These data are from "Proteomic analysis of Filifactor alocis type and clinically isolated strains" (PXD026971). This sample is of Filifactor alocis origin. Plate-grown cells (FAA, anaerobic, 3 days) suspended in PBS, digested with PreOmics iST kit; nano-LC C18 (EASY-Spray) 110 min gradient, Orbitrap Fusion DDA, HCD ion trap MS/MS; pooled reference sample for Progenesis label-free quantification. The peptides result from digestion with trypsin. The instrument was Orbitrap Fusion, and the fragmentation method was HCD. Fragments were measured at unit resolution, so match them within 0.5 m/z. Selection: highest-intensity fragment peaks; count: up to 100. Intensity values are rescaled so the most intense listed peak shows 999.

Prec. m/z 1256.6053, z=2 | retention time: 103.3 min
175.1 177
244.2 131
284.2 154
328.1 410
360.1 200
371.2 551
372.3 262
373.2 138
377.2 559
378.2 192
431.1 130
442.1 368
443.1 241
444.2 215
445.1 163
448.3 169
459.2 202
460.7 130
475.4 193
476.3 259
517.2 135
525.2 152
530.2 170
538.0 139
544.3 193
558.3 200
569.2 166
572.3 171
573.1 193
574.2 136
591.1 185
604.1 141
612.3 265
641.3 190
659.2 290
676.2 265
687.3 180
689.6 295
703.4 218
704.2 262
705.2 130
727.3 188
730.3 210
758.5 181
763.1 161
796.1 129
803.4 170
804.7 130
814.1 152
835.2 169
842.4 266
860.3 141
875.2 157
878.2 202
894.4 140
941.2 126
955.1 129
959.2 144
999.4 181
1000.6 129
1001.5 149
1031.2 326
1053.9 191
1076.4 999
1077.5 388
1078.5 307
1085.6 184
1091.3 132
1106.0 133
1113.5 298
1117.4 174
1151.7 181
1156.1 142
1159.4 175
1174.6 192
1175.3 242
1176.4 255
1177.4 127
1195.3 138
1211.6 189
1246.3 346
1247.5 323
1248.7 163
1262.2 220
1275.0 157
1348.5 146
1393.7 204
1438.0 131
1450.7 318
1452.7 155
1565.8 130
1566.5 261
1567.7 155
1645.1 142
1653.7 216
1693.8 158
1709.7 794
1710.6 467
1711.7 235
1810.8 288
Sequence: FNDVDLVGSN[+0.9840]GFAVSFDDAVAPVR
Estimated confidence: near certain, 98%
Could also be: none in contention
PTMs: deamidation on N10
Calculated mass: 2511.1918 Da
Backbone bonds with an ion: 15 of 23
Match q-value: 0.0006
Observed mass: 2511.196 Da
Order not shown by the fragments: F1-D3, V4-D5, F12-V14, S15-F16, A19-V20, P22-V23
Peak labels:
175.1  y1
371.2  y3
442.1  y4
612.3  y6
727.3  y7
842.4  y8
1076.4  y10
1393.7  y13
1450.7  y14
1565.8  y15
1709.7  y17
377.2  b3
591.1  b5
704.2  b6
803.4  b7
860.3  b8
360.1  b3-NH3
459.2  b4-NH3
573.1  b5-H2O
687.3  b6-NH3
1653.7  b16-NH3
1091.3  a11
378.2  b3 M+1
705.2  b6 M+1
1077.5  y10 M+1
1710.6  y17 M+1